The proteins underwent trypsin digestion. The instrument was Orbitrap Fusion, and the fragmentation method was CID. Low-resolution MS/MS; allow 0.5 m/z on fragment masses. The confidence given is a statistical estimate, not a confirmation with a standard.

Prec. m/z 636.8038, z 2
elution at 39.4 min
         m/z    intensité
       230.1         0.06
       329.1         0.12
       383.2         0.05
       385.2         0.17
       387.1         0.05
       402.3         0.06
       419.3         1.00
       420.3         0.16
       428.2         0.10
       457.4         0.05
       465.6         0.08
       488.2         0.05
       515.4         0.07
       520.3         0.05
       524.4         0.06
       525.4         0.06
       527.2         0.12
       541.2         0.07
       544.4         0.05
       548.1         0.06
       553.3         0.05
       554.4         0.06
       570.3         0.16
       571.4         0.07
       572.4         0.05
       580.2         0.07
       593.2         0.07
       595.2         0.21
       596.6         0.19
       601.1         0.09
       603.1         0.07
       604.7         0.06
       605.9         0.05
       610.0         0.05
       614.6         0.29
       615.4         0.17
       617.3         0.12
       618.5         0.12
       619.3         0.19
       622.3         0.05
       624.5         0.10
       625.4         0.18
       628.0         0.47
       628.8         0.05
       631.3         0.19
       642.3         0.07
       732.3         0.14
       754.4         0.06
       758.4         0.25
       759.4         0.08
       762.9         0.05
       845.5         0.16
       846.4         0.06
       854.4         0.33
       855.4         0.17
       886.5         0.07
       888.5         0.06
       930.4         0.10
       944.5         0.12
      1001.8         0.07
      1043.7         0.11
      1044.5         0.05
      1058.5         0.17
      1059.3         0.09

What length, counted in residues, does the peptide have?
Its length is 12 residues.

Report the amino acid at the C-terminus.
R, arginine.

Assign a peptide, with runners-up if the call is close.
ITGDGAYADYAR
Assignment confidence: 0.99

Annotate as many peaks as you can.
b4 387.1
b6 515.4
y4 524.4
y11 2+ 580.2
y5 595.2
precursor-H2O 2+ 628.0
y6 758.4
y6 isotope 759.4
y8 886.5
y10 1058.5
y10 isotope 1059.3

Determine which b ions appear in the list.
b4 and b6.